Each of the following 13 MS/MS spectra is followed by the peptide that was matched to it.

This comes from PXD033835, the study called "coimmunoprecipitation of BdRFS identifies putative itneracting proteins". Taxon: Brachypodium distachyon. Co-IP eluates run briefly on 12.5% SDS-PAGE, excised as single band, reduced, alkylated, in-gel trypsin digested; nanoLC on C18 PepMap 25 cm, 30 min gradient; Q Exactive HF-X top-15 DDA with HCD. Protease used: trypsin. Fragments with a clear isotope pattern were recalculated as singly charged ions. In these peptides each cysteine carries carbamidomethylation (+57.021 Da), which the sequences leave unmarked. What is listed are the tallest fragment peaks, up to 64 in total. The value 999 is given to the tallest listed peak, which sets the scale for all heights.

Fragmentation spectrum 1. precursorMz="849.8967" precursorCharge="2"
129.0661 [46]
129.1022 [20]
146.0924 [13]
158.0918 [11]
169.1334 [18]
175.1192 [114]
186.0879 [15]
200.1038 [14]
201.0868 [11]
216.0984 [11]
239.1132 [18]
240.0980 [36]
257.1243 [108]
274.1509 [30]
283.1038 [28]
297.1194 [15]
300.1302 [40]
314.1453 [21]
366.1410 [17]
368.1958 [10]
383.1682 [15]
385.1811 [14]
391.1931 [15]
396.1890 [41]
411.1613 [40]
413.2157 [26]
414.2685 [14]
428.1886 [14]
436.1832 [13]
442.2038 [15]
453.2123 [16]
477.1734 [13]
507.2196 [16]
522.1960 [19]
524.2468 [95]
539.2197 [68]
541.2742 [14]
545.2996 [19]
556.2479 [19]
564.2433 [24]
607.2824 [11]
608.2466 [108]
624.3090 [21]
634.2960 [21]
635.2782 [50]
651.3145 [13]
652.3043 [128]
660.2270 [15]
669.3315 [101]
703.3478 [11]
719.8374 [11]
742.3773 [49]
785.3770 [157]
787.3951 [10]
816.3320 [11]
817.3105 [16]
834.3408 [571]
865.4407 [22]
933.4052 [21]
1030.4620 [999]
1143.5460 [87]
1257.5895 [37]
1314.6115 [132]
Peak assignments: 129.0661: b2 | 158.0918: y1-NH3 | 175.1192: y1 | 186.0879: int QG | 200.1038: int AQ | 239.1132: b3-H2O | 240.0980: b3-NH3 | 257.1243: b3 | 300.1302: int QGN | 314.1453: int QQG | 385.1811: b4 | 391.1931: y3 | 413.2157: int QGNL | 428.1886: int QQGN | 442.2038: b5 | 507.2196: y9-NH3^2 | 539.2197: b6-NH3 | 556.2479: b6 | 608.2466: y5 | 651.3145: b7-H2O | 652.3043: b7-NH3 | 660.2270: int PEGCTD | 669.3315: b7 | 816.3320: y7-H2O | 817.3105: y7-NH3 | 834.3408: y7 | 933.4052: y8 | 1030.4620: y9 | 1143.5460: y10 | 1257.5895: y11 | 1314.6115: y12
Top hit: GAQQGNLPVPEGCTDR - high
Mass error: -0.2 ppm; Matched intensity: 77%; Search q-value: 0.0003; Residues the ladder does not order: G1-A2, P10-E11, G12-C13, T14-D15

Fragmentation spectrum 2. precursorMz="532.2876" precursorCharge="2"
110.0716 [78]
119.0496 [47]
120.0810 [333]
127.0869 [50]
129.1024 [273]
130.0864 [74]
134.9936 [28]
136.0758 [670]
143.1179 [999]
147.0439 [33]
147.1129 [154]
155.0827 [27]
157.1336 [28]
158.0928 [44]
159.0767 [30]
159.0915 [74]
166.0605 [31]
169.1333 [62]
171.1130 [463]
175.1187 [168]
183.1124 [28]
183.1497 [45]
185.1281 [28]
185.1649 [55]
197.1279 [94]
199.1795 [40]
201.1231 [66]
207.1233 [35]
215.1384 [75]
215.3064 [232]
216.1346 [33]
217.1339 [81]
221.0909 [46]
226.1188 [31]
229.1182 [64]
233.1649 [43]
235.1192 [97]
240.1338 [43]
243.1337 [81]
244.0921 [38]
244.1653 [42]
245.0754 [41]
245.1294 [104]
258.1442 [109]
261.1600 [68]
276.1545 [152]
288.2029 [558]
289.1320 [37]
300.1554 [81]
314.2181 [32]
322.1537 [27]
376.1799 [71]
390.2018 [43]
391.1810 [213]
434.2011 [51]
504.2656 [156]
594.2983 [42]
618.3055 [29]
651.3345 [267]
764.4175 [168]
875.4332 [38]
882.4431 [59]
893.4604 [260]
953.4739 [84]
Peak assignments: 120.0810: immonium F | 129.1024: y1-H2O | 130.0864: y1-NH3 | 143.1179: a2 | 147.1129: y1 | 171.1130: b2 | 201.1231: int VE-CO | 215.1384: int EL-CO | 229.1182: int VE | 233.1649: int LF-CO | 243.1337: int EL | 245.0754: int DE | 258.1442: y2-H2O | 261.1600: int LF | 276.1545: y2 | 300.1554: b3 | 390.2018: int ELF | 391.1810: y3 | 504.2656: y4 | 651.3345: y5 | 764.4175: y6 | 893.4604: y7
Top hit: AVELFIDEK - high
Mass error: +0.9 ppm; Matched intensity: 55%; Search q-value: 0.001; Residues the ladder does not order: A1-V2

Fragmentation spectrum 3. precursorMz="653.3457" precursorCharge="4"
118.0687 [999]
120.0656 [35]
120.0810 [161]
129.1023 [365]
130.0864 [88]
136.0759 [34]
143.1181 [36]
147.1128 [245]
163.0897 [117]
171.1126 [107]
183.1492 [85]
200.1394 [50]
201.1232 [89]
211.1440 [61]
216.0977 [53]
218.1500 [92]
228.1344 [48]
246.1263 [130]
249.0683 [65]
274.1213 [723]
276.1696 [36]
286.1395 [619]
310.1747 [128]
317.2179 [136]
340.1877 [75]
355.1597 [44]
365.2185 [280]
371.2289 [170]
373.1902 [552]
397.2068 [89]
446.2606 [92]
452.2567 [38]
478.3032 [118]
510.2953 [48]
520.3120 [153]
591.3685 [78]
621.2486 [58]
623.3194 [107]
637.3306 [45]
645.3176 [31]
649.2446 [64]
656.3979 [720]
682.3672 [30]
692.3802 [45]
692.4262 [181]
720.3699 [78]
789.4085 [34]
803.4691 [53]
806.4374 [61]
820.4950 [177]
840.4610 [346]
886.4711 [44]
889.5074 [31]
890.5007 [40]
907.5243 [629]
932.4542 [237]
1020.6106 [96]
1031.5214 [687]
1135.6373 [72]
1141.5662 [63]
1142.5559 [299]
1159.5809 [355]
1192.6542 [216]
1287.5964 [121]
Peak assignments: 120.0810: immonium F | 129.1023: y1-H2O | 130.0864: y1-NH3 | 136.0759: immonium Y | 147.1128: y1 | 276.1696: b2 | 310.1747: y2 | 520.3120: y4 | 623.3194: b5 | 692.3802: a6 | 720.3699: b6 | 789.4085: y7-NH3 | 806.4374: y7 | 886.4711: y8-NH3 | 1159.5809: y21-NH3^2
Top hit: FKAEFPIFDKVDVNGPNTAPIYK - fairly high
Mass error: +0.3 ppm; Matched intensity: 17%; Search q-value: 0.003; Residues the ladder does not order: F1-K2, A3-F5, I7-P16, N17-A19, P20-I21

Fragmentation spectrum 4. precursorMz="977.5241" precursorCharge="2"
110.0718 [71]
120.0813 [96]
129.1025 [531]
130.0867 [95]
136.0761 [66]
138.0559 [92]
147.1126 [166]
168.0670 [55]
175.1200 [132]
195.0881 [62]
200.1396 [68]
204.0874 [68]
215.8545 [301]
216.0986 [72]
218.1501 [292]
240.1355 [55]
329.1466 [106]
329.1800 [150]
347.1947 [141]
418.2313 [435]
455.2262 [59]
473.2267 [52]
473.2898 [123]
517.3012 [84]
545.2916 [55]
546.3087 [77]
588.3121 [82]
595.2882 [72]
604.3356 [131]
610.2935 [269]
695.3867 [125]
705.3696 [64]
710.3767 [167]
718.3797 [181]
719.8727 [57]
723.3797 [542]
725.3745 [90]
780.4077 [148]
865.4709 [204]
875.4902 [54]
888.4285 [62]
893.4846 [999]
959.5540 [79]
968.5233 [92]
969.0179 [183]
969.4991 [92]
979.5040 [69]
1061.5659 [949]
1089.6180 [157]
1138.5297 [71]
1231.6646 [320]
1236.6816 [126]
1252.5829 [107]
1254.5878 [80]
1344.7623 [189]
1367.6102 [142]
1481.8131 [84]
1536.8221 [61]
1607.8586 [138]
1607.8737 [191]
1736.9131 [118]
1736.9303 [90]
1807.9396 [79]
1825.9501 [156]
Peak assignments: 110.0718: immonium H | 120.0813: immonium F | 129.1025: y1-H2O | 130.0867: y1-NH3 | 147.1126: y1 | 200.1396: y2-H2O | 216.0986: int GGT | 218.1501: y2 | 329.1800: y3-H2O | 347.1947: y3 | 418.2313: y4 | 455.2262: b5-H2O | 473.2267: b5 | 517.3012: y5 | 604.3356: y6 | 610.2935: b6 | 695.3867: a7 | 705.3696: b7-H2O | 710.3767: b14-H2O^2 | 718.3797: y7 | 723.3797: b7 | 780.4077: b8 | 875.4902: b9-H2O | 893.4846: b9 | 968.5233: precursor-H2O^2 | 969.0179: precursor-NH3^2 | 1061.5659: y10 | 1089.6180: b11 | 1231.6646: y12 | 1236.6816: b12 | 1344.7623: y13 | 1481.8131: y14 | 1536.8221: b15 | 1607.8586: b16 | 1736.9131: b17 | 1807.9396: b18 | 1825.9501: y18
Top hit: KGGTEHLGLPVFNSVAEAK - high
Mass error: +0.9 ppm; Matched intensity: 74%; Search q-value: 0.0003; Residues the ladder does not order: G2-E5, P10-V11

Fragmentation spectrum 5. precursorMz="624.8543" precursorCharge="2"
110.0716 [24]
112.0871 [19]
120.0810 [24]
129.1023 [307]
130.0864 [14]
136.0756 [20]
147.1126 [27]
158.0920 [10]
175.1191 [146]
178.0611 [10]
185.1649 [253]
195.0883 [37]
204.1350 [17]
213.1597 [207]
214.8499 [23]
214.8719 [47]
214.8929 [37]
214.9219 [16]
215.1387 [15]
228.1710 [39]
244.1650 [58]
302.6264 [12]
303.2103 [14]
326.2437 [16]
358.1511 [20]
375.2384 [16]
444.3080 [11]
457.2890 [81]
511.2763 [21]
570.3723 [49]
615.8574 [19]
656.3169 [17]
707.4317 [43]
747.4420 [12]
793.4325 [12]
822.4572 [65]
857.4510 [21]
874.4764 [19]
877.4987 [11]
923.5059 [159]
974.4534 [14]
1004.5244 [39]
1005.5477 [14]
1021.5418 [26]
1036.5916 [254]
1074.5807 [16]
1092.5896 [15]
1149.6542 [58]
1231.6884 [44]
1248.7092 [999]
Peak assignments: 112.0871: immonium R-NH3 | 120.0810: immonium F | 158.0920: y1-NH3 | 175.1191: y1 | 228.1710: b2 | 375.2384: b3 | 444.3080: y3 | 511.2763: y8^2 | 615.8574: precursor-H2O^2 | 857.4510: y7-NH3 | 874.4764: y7 | 1004.5244: y8-NH3 | 1021.5418: y8 | 1074.5807: b9 | 1149.6542: y9 | 1248.7092: precursor
Top hit: VKFTAEELRR - fairly high
Mass error: -3.7 ppm; Matched intensity: 43%; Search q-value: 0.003; Residues the ladder does not order: T4-E7, L8-R9

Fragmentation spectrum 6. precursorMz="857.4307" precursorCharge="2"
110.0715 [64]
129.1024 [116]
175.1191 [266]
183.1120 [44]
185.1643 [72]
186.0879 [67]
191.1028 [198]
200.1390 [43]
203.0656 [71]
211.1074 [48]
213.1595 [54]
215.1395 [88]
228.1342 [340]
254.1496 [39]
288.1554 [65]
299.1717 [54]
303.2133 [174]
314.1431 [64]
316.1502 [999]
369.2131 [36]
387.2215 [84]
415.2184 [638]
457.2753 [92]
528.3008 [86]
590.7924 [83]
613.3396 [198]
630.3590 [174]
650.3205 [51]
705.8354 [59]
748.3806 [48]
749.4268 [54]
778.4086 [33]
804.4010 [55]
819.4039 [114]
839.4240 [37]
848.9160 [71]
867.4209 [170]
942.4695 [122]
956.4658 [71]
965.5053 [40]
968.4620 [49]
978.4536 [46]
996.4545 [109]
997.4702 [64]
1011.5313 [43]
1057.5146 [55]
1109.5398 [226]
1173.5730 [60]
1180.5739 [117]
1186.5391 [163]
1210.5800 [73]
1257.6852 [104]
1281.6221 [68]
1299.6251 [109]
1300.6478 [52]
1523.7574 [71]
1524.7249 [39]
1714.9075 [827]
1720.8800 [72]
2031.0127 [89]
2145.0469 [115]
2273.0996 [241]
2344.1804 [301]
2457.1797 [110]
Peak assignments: 110.0715: immonium H | 191.1028: y2 | 203.0656: b2 | 288.1554: a3 | 316.1502: b3 | 387.2215: a4 | 415.2184: b4 | 528.3008: b5 | 650.3205: y11^2 | 705.8354: b12^2 | 804.4010: b14-NH3^2 | 819.4039: y7 | 848.9160: precursor-NH3^2 | 956.4658: y8 | 1057.5146: y9 | 1186.5391: y10 | 1281.6221: b11 | 1299.6251: y11 | 1523.7574: b13
Top hit: SDLVIETHKEEELTA - high
Mass error: -0.0 ppm; Matched intensity: 37%; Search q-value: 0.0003; Residues the ladder does not order: S1-D2, K9-E11, T14-A15

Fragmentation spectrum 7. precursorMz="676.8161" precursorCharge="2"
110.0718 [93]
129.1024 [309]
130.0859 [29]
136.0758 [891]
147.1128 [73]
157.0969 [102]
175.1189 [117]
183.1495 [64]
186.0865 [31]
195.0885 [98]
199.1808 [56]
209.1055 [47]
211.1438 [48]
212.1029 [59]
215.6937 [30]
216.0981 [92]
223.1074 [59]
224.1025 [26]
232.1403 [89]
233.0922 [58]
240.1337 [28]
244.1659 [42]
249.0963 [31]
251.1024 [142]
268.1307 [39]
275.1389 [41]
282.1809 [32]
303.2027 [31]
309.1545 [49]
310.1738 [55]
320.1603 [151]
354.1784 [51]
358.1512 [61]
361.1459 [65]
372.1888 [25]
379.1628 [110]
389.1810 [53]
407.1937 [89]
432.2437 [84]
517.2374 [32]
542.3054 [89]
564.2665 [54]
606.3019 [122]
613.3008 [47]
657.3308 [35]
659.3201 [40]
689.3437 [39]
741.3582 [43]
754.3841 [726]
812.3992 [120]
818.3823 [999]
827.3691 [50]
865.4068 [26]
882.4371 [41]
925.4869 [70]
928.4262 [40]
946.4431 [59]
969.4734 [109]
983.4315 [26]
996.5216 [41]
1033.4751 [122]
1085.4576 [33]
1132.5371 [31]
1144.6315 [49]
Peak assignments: 129.1024: a2 | 136.0758: immonium Y | 157.0969: b2 | 175.1189: y1 | 216.0981: int SQ | 223.1074: int YS-CO | 232.1403: y2 | 233.0922: int YS-H2O | 251.1024: int YS | 320.1603: b3 | 379.1628: int YSQ | 389.1810: b4-H2O | 407.1937: b4 | 517.2374: y9^2 | 542.3054: y5-CH4SO | 606.3019: y5 | 657.3308: y6-CH4SO | 754.3841: y7-CH4SO | 818.3823: y7 | 882.4371: y8-CH4SO | 928.4262: y8-H2O | 946.4431: y8 | 969.4734: y9-CH4SO | 1033.4751: y9 | 1132.5371: y10-CH4SO
Top hit: GVYSQPDNIM(ox)GR - high
Mass error: -1.0 ppm; Matched intensity: 71%; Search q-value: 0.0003; Residues the ladder does not order: G1-V2, P6-D7, N8-M10

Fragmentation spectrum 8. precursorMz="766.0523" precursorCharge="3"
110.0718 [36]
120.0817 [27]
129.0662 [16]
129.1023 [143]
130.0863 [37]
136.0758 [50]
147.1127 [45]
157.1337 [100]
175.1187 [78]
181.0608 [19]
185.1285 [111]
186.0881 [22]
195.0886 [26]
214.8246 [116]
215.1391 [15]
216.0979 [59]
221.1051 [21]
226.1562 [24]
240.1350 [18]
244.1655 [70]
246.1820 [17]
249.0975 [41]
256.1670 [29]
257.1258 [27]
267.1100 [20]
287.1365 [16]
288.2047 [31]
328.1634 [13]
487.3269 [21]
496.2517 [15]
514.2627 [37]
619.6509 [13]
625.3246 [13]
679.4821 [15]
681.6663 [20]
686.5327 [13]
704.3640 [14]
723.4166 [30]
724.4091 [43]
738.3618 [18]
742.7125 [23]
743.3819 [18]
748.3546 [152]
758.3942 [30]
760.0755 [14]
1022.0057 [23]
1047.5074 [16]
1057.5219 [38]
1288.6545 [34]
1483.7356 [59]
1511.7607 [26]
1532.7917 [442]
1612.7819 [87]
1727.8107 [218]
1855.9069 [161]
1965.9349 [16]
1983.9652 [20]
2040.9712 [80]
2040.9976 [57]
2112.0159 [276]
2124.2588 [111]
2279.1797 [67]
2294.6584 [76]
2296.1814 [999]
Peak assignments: 120.0817: immonium F | 136.0758: immonium Y | 157.1337: a2 | 175.1187: y1 | 185.1285: b2 | 256.1670: b3 | 257.1258: int AGQ | 287.1365: int AQS | 328.1634: int AANA | 625.3246: y12^2 | 758.3942: y7-NH3 | 1047.5074: b10 | 1483.7356: y14 | 1612.7819: y15 | 1727.8107: y16 | 1855.9069: y17 | 1965.9349: b20 | 1983.9652: y18 | 2040.9976: y19 | 2112.0159: y20
Top hit: ALAGQKDEAYFAANAAAQSSRR - fairly high
Mass error: -0.2 ppm; Matched intensity: 31%; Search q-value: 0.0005; Residues the ladder does not order: A1-L2, A9-Y10, F11-S20

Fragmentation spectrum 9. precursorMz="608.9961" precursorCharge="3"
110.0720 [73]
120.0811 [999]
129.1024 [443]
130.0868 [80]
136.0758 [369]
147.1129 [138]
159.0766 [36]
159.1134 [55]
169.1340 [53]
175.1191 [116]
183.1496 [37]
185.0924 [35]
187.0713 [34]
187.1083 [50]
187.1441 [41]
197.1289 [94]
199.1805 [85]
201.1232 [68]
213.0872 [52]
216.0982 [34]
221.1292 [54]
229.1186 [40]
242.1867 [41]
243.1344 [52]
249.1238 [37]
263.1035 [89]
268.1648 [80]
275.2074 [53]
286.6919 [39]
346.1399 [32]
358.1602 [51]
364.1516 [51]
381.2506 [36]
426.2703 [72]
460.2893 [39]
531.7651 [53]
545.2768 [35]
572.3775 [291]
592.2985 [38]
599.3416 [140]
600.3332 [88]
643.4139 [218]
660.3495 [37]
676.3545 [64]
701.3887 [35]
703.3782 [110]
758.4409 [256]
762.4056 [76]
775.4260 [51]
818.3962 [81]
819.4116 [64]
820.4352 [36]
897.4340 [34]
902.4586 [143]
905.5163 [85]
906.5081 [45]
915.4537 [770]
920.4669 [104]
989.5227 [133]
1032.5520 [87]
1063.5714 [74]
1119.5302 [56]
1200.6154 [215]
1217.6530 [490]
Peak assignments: 120.0811: immonium F | 129.1024: y1-H2O | 130.0868: y1-NH3 | 136.0758: immonium Y | 147.1129: y1 | 159.0766: int GT | 185.0924: int PS | 187.0713: int DA | 201.1232: int SL | 221.1292: int TF-CO | 229.1186: int EV | 242.1867: b2 | 243.1344: int LE | 249.1238: int TF | 263.1035: int FD | 275.2074: y2 | 286.6919: y5^2 | 346.1399: int TFD-H2O | 358.1602: int EEV | 364.1516: int TFD | 426.2703: int PSLK | 572.3775: y5 | 599.3416: b5 | 643.4139: y6 | 758.4409: y7 | 762.4056: b6 | 902.4586: b8-H2O | 905.5163: y8 | 920.4669: b8 | 989.5227: y9-NH3 | 1063.5714: y10
Top hit: KLEEVYGTFDAPSLKK - high
Mass error: -0.2 ppm; Matched intensity: 57%; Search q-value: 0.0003; Residues the ladder does not order: K1-L2, E3-V5, G7-T8, P12-L14

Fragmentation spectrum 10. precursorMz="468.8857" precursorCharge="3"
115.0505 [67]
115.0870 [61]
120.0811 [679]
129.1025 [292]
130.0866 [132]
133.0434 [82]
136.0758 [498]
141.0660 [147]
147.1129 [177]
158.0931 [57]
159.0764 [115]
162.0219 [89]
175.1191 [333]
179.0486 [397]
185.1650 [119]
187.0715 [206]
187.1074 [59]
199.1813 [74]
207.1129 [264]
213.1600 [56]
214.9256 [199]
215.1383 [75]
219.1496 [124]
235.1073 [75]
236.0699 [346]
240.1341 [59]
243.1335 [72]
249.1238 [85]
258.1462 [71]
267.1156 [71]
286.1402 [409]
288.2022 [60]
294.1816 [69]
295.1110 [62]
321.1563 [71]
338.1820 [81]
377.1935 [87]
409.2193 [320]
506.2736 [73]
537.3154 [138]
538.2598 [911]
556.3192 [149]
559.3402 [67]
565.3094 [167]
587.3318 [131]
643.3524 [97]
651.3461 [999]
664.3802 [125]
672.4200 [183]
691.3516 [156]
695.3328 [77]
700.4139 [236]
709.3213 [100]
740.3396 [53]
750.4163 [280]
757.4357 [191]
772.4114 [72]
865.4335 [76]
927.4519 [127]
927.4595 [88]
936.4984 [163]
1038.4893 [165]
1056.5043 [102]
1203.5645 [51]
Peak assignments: 115.0505: b2 | 120.0811: immonium F | 129.1025: y1-H2O | 130.0866: y1-NH3 | 147.1129: y1 | 294.1816: y2 | 927.4595: y8 | 1038.4893: y9-H2O | 1056.5043: y9 | 1203.5645: y10
Top hit: GGSFEGGDKEFFK - fairly high
Mass error: -0.3 ppm; Matched intensity: 16%; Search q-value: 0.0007; Residues the ladder does not order: G6-F11

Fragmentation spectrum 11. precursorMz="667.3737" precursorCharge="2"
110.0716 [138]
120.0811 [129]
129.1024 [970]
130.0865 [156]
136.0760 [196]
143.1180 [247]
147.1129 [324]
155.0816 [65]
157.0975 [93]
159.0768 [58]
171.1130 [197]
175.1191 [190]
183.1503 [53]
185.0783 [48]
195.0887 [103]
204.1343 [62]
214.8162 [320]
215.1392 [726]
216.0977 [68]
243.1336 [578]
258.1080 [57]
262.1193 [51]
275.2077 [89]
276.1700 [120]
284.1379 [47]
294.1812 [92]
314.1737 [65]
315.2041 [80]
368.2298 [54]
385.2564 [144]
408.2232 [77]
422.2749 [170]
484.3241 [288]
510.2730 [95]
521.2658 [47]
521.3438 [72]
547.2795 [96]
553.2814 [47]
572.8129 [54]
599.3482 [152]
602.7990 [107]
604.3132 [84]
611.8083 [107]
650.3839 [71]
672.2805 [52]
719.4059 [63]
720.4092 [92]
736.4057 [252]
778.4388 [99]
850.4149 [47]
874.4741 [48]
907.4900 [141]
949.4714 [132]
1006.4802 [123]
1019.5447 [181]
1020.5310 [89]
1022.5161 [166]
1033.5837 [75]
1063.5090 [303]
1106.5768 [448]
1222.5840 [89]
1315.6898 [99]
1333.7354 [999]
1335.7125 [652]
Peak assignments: 110.0716: immonium H | 175.1191: y1 | 315.2041: b3 | 368.2298: y3-NH3 | 385.2564: y3 | 484.3241: y4 | 510.2730: y8^2 | 599.3482: y5 | 736.4057: y6 | 850.4149: b7 | 949.4714: b8 | 1019.5447: y8 | 1106.5768: y9 | 1333.7354: precursor
Top hit: KVSPWHDVPLR - high
Mass error: +1.9 ppm; Matched intensity: 29%; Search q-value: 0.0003; Residues the ladder does not order: K1-V2, P4-W5, P9-L10

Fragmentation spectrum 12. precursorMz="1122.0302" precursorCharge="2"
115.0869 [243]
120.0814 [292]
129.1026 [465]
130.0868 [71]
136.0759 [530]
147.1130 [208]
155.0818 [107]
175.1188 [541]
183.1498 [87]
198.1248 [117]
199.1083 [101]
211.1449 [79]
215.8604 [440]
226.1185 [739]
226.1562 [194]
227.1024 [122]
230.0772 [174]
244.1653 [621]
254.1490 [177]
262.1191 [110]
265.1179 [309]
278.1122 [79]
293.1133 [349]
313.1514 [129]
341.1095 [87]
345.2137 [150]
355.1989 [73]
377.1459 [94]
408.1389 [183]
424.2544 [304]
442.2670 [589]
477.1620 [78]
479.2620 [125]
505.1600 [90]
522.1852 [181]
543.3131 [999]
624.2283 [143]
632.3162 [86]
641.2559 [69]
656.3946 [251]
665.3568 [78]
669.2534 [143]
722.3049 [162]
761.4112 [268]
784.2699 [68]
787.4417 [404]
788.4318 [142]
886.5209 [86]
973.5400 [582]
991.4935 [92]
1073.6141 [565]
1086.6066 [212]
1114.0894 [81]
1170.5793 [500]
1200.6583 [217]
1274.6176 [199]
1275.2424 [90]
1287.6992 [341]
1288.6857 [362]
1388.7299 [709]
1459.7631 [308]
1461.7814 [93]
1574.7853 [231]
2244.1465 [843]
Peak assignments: 120.0814: immonium F | 129.1026: y1-H2O | 130.0868: y1-NH3 | 136.0759: immonium Y | 147.1130: y1 | 199.1083: int TP | 226.1562: y2-H2O | 230.0772: int DN | 244.1653: y2 | 262.1191: int NF | 265.1179: a2 | 293.1133: b2 | 345.2137: y3 | 377.1459: int DNF | 408.1389: b3 | 424.2544: y4-H2O | 442.2670: y4 | 505.1600: b4-NH3 | 522.1852: b4 | 543.3131: y5 | 641.2559: a5 | 656.3946: y6 | 669.2534: b5 | 784.2699: b6 | 787.4417: y7 | 886.5209: y8 | 973.5400: y9 | 1086.6066: y10 | 1200.6583: y11 | 1287.6992: y12 | 1388.7299: y13 | 1459.7631: y14 | 1574.7853: y15
Top hit: YEDNFDATSNLSVMITPTPK - high
Mass error: -0.2 ppm; Matched intensity: 58%; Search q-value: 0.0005; Residues the ladder does not order: Y1-E2

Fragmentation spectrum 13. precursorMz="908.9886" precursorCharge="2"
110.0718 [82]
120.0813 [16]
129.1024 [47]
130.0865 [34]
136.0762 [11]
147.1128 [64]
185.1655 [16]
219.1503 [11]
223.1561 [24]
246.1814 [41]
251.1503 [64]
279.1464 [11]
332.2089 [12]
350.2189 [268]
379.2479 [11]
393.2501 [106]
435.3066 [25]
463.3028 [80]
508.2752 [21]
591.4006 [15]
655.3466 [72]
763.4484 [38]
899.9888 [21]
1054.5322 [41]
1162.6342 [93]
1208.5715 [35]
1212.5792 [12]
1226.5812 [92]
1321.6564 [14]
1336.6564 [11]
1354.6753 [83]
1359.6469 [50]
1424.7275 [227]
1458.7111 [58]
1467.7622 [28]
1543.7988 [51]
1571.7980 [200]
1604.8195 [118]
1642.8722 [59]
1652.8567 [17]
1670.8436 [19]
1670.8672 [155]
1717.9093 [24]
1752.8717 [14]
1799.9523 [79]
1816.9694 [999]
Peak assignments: 110.0718: immonium H | 120.0813: immonium F | 129.1024: y1-H2O | 130.0865: y1-NH3 | 147.1128: y1 | 185.1655: a2 | 223.1561: int LH-CO | 246.1814: y2 | 251.1503: int LH | 332.2089: b3-H2O | 350.2189: b3 | 379.2479: int HLK | 393.2501: y3 | 435.3066: a4 | 463.3028: b4 | 508.2752: y4 | 591.4006: b5 | 655.3466: y5 | 763.4484: b7 | 899.9888: precursor-H2O^2 | 1054.5322: y8 | 1162.6342: b10 | 1208.5715: y10-H2O | 1226.5812: y10 | 1336.6564: y11-H2O | 1354.6753: y11 | 1424.7275: b12 | 1467.7622: y12 | 1543.7988: a13 | 1571.7980: b13 | 1604.8195: y13 | 1642.8722: a14 | 1652.8567: b14-H2O | 1670.8672: b14 | 1717.9093: y14 | 1816.9694: precursor
Top hit: VLHLKGDRQDFDFVK - high
Mass error: -0.3 ppm; Matched intensity: 92%; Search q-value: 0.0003; Residues the ladder does not order: G6-D7, R8-D10